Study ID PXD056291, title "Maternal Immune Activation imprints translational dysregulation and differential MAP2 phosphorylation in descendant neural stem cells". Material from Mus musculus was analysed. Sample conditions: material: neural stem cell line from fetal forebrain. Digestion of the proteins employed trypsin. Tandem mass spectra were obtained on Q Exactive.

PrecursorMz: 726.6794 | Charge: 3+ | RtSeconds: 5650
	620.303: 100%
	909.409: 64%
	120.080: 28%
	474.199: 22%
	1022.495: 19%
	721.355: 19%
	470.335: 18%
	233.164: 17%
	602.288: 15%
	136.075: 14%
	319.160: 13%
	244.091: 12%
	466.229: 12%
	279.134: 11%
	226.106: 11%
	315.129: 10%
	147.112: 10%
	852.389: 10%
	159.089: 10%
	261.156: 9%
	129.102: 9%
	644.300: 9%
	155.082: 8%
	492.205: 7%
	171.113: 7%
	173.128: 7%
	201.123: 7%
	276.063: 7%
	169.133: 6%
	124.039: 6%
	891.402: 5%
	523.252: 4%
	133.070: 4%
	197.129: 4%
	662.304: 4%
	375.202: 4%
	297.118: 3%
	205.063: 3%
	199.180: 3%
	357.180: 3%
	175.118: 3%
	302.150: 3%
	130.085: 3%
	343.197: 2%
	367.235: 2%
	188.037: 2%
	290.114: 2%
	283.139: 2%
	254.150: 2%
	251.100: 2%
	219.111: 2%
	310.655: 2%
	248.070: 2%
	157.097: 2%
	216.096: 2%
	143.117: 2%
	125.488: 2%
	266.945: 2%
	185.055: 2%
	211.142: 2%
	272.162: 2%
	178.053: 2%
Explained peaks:
147.112	y1 +K
319.160	y3 +GD
466.229	y4 +F
523.252	y5 +G
620.303	y6 +P
310.655	y6²⁺
721.355	y7 +T
852.389	y8 +M
909.409	y9 +G
1022.495	y10 +L
261.156	b2 +FI
375.202	b3 +N
129.102	y1-H2O
130.085	y1-NH3
602.288	y6-H2O
891.402	y9-H2O
644.300	b6-H2O
233.164	a2
143.117	int LG-CO
155.082	int PG
171.113	int LG
173.128	int SI-CO
201.123	int SI
216.096	int NE-CO
244.091	int NE
251.100	int SY
290.114	int GMT
297.118	int NEA-H2O
302.150	int LGM
315.129	int NEA
474.199	int PGFGD
120.080	F immonium
136.075	Y immonium
Peptide: FINEASYMSILGMTPGFGDK
Chance of being right: 99%
Calculated mass: 2177.0173 Da
Explained intensity: 78%
Cleavages seen: 11 of 19
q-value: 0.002
From protein: Glutamate dehydrogenase 1, mitochondrial (Glud1, P26443)
Protein positions: 283-302
Neutral mass: 2177.016 Da
Termini: one end was not made by the enzyme